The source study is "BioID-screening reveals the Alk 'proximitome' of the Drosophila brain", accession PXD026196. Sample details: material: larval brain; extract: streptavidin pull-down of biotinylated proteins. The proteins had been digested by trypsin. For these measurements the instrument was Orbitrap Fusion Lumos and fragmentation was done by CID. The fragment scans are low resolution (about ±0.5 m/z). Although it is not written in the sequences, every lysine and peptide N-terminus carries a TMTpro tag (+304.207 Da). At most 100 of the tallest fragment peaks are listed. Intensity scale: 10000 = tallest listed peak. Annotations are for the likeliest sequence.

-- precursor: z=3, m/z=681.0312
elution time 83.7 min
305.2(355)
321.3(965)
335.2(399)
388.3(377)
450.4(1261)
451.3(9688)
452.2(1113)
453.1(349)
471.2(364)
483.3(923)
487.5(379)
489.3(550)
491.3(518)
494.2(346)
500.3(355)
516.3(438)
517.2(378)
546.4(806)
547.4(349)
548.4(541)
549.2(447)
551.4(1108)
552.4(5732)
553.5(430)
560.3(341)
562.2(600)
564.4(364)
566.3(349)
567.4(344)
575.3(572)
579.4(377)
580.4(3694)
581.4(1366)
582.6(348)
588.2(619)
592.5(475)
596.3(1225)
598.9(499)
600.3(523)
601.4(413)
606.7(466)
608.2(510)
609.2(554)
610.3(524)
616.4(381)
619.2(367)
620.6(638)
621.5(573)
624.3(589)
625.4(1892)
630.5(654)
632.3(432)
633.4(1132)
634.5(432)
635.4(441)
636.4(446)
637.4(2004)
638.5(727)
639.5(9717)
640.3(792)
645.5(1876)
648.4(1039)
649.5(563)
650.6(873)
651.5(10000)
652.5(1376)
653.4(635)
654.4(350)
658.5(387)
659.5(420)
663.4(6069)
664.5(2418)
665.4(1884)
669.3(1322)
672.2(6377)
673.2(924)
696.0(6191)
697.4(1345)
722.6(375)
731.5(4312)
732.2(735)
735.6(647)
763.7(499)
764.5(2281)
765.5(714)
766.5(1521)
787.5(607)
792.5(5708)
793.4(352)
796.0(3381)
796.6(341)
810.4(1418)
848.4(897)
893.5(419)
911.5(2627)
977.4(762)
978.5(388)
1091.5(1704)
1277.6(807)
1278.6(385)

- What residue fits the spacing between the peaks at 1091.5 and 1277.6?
  The gap equals 186.1 and corresponds to tryptophan (W), which has a residue mass of 186.1.

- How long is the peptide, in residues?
  12 amino acid residues.

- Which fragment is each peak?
  451.3 = y1 | 452.2 = y1 isotope | 489.3 = b6 2+ | 491.3 = b2 | 546.4 = b7 2+ | 580.4 = y2 | 581.4 = y2 isotope | 633.4 = y3-H2O | 634.5 = y3-H2O isotope | 639.5 = b8 2+ | 651.5 = y3 | 652.5 = y3 isotope | 696.0 = b9 2+ | 731.5 = b10 2+ | 764.5 = y4 | 765.5 = y4 isotope | 796.0 = b11 2+ | 848.4 = b5 | 977.4 = b6 | 978.5 = b6 isotope | 1091.5 = b7 | 1277.6 = b8 | 1278.6 = b8 isotope

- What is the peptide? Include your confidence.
  DADEIENWIAEK, probability 99%

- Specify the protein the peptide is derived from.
  Spectrin alpha chain (alpha-Spec, P13395), residues 1507 to 1518.

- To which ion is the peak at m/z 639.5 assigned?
  That's b8 2+ at m/z 639.5, in other words the first 8 residues (DADEIENW), charge 2+.

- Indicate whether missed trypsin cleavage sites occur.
  Missed sites: 0.

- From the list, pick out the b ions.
  b2, b5, b6, b7, b8, b9, b10 and b11.